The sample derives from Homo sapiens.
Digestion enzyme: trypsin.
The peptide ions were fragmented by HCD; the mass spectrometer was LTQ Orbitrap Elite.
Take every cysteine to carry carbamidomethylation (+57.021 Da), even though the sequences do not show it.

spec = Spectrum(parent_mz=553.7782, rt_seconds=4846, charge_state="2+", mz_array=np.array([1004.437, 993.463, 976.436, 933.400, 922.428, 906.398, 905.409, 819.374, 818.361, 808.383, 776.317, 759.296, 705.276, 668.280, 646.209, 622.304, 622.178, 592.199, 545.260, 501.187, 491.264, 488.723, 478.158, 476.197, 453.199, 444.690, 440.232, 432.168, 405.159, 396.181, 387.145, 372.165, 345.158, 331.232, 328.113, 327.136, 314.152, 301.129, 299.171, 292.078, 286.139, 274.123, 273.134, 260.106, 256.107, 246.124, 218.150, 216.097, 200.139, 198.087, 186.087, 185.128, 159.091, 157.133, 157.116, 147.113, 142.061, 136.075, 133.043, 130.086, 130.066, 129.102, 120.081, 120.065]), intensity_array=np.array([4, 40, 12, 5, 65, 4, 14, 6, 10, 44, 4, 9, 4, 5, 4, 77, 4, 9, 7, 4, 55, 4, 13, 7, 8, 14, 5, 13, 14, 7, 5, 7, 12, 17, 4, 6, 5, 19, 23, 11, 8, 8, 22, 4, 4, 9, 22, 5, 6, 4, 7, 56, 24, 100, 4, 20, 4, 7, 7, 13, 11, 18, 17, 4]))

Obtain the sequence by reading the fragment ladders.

Precursor: m/z 553.7782; charge: 2+; neutral mass: 1105.542 Da.

y-ion ladder, read starting at the C-terminus, from H2O plus a proton (19.018):
y1 147.113: +128.095 = K
y2 218.150: +71.037 = A
y3 331.232: +113.082 = L/I
y4 491.264: +160.032 = C(+57.02)
y5 622.304: +131.040 = M
y6 808.383: +186.079 = W
y7 922.428: +114.045 = N
y8 993.463: +71.035 = A
From: last y ion; to: whole peptide (MH+); difference: 113.09 = L/I

b series from the N-terminal end, starting value H+ (1.007):
b2 185.128: +184.121 = possibly A + L/I (order not shown)
b3 299.171: +114.043 = N
b? 776.317: +477.146 = residues left unassigned
Last b ion to MH+ minus water: 312.22 = tentatively R + R

LANWMCLAK, calculated mass 1105.541 Da, is the peptide that was matched. The mass differences alone cannot distinguish L from I.

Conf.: confident, 99%
Ion assignments: 147.113 y1 | 218.150 y2 | 331.232 y3 | 491.264 y4 | 622.304 y5 | 808.383 y6 | 922.428 y7 | 993.463 y8 | 185.128 b2 | 299.171 b3 | 776.317 b6 | 129.102 y1-H2O | 130.086 y1-NH3 | 200.139 y2-H2O | 396.181 y6-NH3²⁺ | 453.199 y7-NH3²⁺ | 976.436 y8-NH3 | 488.723 y8-NH3²⁺ | 759.296 b6-NH3 | 157.133 a2 | 545.260 parent-NH3²⁺ | 186.087 internal-AN | 246.124 internal-CL-CO | 273.134 internal-NW-CO | 274.123 internal-CL | 292.078 internal-MC | 301.129 internal-NW | 345.158 internal-CLA | 372.165 internal-ANW | 405.159 internal-MCL | 432.168 internal-NWM | 476.197 internal-MCLA | 478.158 internal-WMC | 592.199 internal-NWMC | 133.043 immonium C(cam) | 159.091 immonium W